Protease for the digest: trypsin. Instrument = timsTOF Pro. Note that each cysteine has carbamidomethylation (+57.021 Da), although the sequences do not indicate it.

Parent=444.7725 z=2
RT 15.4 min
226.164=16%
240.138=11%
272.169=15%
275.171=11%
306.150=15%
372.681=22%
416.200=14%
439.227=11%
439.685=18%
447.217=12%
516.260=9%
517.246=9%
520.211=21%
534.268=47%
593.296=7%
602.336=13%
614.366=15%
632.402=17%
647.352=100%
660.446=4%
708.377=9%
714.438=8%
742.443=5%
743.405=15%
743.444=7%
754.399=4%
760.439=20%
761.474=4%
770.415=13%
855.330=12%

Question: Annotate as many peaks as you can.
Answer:
647.352	y5
534.268	y4
760.439	y6
743.405	y6-NH3
614.366	b5
275.171	y2
516.260	y4-H2O
517.246	y4-NH3

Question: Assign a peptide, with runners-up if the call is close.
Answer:
* KLLQMQK	0.99